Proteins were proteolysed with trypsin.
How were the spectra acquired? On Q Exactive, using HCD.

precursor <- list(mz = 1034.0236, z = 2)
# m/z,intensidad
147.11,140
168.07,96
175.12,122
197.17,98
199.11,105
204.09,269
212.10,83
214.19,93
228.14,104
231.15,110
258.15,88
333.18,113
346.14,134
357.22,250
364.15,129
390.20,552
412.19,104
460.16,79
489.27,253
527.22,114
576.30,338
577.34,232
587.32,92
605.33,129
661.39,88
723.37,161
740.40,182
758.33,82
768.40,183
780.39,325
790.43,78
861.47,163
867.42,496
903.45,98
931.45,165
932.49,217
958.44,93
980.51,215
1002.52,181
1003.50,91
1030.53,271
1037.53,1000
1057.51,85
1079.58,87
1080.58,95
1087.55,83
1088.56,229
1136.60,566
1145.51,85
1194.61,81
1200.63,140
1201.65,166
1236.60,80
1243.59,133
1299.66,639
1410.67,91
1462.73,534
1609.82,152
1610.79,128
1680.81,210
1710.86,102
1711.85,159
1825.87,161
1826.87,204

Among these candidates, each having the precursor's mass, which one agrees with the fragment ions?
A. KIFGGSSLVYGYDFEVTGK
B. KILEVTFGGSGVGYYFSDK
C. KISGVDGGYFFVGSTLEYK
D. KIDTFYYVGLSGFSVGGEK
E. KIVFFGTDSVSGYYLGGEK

Selected: D, KIDTFYYVGLSGFSVGGEK.

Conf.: very high
Fragment annotation: y11 (1037.53) | y13 (1299.66) | y12 (1136.60) | y4 (390.20) | y14 (1462.73) | y9 (867.42) | y6 (576.30) | y8 (780.39) | b8 (1030.53) | y5 (489.27) | b3 (357.22) | a5 (577.34) | y10 (980.51) | y17 13C (1826.87) | b6 (768.40) | a6 (740.40) | b7 (931.45) | y7 (723.37) | y17 (1825.87) | y16 13C (1711.85) | b10 (1200.63) | y1 (147.11) | int(DTF-H2O) (346.14) | int(DTF) (364.15) | b5 (605.33) | int(DTFY) (527.22) | y3 (333.18) | int(TFY) (412.19) | y16 (1710.86) | a2 (214.19) | b5-H2O (587.32) | y2-H2O (258.15) | b9 (1087.55)